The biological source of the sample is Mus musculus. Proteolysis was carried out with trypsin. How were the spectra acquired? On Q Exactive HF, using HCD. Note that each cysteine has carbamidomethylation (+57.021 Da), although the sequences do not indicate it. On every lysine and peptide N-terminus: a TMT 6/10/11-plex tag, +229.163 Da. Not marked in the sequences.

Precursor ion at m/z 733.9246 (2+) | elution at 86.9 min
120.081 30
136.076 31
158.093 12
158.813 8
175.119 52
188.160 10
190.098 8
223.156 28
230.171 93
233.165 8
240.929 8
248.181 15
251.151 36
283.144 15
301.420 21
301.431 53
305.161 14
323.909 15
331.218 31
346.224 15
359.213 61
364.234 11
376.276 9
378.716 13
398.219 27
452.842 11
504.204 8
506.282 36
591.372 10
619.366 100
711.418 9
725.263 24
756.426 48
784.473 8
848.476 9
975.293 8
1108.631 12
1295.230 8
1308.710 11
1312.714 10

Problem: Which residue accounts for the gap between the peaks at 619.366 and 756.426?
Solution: gap=137.060; residue=histidine (H); residue mass=137.059

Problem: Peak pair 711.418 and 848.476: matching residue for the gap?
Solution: The match is histidine (H): gap 137.058, residue mass 137.059.

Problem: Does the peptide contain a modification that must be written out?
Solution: None to report.

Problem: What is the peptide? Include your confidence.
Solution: EFIHILYFR [0.98]

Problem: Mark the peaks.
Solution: 120.081 imm. F, 136.076 imm. Y, 158.093 y_1-NH3, 175.119 y_1, 223.156 IH-CO internal, 230.171 intact tag, 251.151 IH internal, 305.161 y_2-NH3, 331.218 a_1, 359.213 b_1, 364.234 IHI internal, 378.716 b_4^2+, 398.219 FIH internal, 506.282 b_2, 591.372 a_3, 619.366 b_3, 711.418 y_5, 756.426 b_4, 848.476 y_6, 1108.631 y_8

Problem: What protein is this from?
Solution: Actin-related protein 10 (Actr10, Q9QZB7), residues 70 to 78.

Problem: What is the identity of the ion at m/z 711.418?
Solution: m/z 711.418: y_5, the last 5 residues (ILYFR), charge 1+.